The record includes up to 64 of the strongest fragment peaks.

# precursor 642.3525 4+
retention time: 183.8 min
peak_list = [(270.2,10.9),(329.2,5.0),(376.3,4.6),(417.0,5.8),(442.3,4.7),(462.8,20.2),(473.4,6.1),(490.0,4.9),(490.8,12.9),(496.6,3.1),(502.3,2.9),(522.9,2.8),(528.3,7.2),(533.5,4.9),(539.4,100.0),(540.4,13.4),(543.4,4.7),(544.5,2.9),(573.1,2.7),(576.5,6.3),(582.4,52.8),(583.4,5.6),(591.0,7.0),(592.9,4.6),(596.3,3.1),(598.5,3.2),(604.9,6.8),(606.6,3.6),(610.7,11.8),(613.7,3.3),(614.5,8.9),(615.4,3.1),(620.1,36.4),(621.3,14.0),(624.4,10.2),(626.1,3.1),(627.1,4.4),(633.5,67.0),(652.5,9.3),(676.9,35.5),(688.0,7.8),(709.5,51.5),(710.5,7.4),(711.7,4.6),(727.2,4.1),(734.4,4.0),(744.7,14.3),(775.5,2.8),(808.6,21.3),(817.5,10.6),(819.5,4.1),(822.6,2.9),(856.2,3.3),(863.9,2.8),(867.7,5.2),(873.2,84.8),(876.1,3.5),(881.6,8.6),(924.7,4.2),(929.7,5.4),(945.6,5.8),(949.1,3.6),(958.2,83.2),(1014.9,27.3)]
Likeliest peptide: (+229.16)-EALALC(+57.02)TDRDLQEIGIPLGPR
Chance of being right: 0.99
Other contenders: n/a
PTMs: a TMT 6/10/11-plex tag on the N-terminus and carbamidomethylation on C6
Chemical formula: C108[13C]4H189N30[15N]O35S
Calculated mass: 2565.3788 Da
Precursor error: +0.8 ppm
Bond coverage: 11 of 20
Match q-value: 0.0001
Organism: Homo sapiens
Measured neutral mass: 2565.381 Da
Order not fixed by the main ion series: E1-L3, L5-D10, G19-R21
Assignments: 329.2 = y3, 442.3 = y4, 539.4 = y5, 270.2 = y5 2+, 652.5 = y6, 709.5 = y7, 822.6 = y8, 543.4 = b3, 614.5 = b4, 688.0 = b10 2+, 744.7 = b11 2+, 808.6 = b12 2+, 873.2 = b13 2+, 929.7 = b14 2+, 958.2 = b15 2+, 1014.9 = b16 2+, 615.4 = b4 iso1, 710.5 = y7 iso1

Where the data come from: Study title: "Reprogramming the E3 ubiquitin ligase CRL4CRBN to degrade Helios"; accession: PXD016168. Sample origin: Homo sapiens. The protease here was trypsin. Measured on Orbitrap Fusion Lumos (CID). The fragment scans are low resolution (about ±0.5 m/z).